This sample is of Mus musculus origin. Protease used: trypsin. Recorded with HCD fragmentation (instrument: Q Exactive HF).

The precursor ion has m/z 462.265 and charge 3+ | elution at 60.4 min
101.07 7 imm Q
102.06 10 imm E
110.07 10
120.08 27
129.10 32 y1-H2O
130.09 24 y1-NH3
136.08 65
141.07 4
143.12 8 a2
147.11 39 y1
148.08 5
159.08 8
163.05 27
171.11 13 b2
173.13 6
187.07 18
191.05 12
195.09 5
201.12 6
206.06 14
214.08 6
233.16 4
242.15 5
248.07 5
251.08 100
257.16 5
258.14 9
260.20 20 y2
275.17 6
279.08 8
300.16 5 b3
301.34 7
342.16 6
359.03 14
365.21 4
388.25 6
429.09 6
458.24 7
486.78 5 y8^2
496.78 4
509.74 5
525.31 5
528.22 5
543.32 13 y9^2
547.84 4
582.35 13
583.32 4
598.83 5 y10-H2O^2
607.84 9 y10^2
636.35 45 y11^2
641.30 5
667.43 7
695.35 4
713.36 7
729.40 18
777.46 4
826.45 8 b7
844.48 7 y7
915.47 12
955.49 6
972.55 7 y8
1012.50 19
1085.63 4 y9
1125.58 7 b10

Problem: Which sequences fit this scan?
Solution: LGELQERLGELK (very strong, 99%)

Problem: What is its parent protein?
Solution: Golgin subfamily A member 2 (Golga2, Q921M4), residues 584 to 595.

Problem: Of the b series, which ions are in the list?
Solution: b2, b3, b7 and b10.